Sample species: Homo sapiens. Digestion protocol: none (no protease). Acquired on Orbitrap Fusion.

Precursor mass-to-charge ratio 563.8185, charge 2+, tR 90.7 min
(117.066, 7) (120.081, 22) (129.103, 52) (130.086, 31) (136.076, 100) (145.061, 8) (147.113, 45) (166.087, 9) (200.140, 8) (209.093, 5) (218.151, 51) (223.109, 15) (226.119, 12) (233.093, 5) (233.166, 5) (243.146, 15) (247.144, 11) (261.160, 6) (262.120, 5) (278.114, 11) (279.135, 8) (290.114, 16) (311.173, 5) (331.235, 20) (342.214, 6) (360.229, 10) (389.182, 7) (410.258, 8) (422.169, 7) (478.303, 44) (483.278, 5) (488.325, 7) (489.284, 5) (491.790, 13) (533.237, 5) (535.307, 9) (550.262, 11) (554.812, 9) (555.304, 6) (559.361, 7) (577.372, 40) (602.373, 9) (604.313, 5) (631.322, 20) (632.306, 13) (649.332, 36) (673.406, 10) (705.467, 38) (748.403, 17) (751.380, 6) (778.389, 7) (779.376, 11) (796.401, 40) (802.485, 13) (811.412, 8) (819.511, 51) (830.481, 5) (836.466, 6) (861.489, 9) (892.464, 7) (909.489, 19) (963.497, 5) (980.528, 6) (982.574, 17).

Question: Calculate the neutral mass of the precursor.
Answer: 1125.622 Da. Working: subtract the proton mass 1.00728 from the m/z, then multiply by 2.

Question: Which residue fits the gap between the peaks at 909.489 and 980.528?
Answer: The match is alanine (A): gap 71.039, residue mass 71.037.

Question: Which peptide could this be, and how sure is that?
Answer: GSYNKVFLAK (confidence 0.99)

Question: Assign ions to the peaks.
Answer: 117.066 = a(2), 120.081 = Imm-F, 129.103 = y(1)-H2O, 130.086 = y(1)-NH3, 136.076 = Imm-Y, 145.061 = b(2), 147.113 = y(1), 200.140 = y(2)-H2O, 218.151 = y(2), 233.166 = int FL-CO, 243.146 = int NK, 247.144 = int VF, 261.160 = int FL, 278.114 = int YN, 290.114 = b(3)-H2O, 331.235 = y(3), 342.214 = int NKV, 360.229 = int VFL, 410.258 = y(7)++, 422.169 = b(4), 478.303 = y(4), 483.278 = y(8)-NH3++, 488.325 = int KVFL, 489.284 = int NKVF, 491.790 = y(8)++, 533.237 = b(5)-NH3, 535.307 = y(9)++, 550.262 = b(5), 554.812 = parent-H2O++, 555.304 = parent-NH3++, 577.372 = y(5), 631.322 = b(6)-H2O, 632.306 = b(6)-NH3, 649.332 = b(6), 705.467 = y(6), 778.389 = b(7)-H2O, 779.376 = b(7)-NH3, 796.401 = b(7), 802.485 = y(7)-NH3, 819.511 = y(7), 892.464 = b(8)-NH3, 909.489 = b(8), 963.497 = b(9)-NH3, 980.528 = b(9), 982.574 = y(8)

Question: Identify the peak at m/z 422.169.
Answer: m/z 422.169 is identified as b(4), representing the first 4 residues (GSYN), charge 1+.